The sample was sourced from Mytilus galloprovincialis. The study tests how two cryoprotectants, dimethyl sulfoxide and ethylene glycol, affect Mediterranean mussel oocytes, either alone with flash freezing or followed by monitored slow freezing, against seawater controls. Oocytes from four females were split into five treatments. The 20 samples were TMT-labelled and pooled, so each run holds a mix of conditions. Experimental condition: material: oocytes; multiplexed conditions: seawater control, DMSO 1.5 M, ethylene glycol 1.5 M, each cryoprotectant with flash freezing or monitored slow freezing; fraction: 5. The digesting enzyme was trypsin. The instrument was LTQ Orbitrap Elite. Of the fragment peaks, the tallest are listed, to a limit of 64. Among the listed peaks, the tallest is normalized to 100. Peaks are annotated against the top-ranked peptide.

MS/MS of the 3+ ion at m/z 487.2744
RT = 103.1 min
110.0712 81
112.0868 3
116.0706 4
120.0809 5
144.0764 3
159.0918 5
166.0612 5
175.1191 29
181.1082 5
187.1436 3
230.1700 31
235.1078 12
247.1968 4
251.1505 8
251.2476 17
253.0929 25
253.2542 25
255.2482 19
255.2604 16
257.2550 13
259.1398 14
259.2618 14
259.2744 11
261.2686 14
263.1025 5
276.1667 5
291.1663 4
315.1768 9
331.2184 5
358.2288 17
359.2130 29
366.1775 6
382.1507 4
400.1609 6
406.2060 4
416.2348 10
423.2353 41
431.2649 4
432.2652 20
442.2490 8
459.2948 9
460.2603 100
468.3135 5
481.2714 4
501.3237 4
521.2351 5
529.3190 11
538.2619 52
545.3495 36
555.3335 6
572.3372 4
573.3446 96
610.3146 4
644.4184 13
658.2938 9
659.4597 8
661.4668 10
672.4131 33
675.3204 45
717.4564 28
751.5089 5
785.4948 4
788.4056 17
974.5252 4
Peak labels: [(110.0712, "imm(H)"), (112.0868, "imm(R-17)"), (120.0809, "imm(F)"), (175.1191, "y1"), (230.1700, "intact tag"), (235.1078, "internal DF-28"), (251.1505, "internal LH"), (253.0929, "internal HD"), (259.1398, "y2-17"), (263.1025, "internal DF"), (276.1667, "y2"), (331.2184, "a1"), (359.2130, "b1"), (366.1775, "internal LHD"), (400.1609, "internal HDF"), (406.2060, "y3-17"), (423.2353, "y3"), (432.2652, "a2"), (442.2490, "b2-18"), (460.2603, "b2"), (481.2714, "prec-18^3"), (521.2351, "y4-17"), (538.2619, "y4"), (545.3495, "a3"), (555.3335, "b3-18"), (573.3446, "b3"), (644.4184, "a4"), (658.2938, "y5-17"), (672.4131, "b4"), (675.3204, "y5"), (785.4948, "b5"), (788.4056, "y6")]
Match: [TMT6plex]-ETLVLHDFTR
Match confidence: 0.99
Chemical formula: C63[13C]4H107N16[15N]O19; Theoretical neutral mass: 1458.8034 Da; Explained intensity: 72%; Bonds covered: 9 of 9; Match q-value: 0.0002; Protein match: U3 small nucleolar RNA-associated protein 19 (MGAL_10B074405, A0A8B6CMH0); Species: Mytilus galloprovincialis; Measured neutral mass: 1458.801 Da; Residues whose order the peaks leave open: none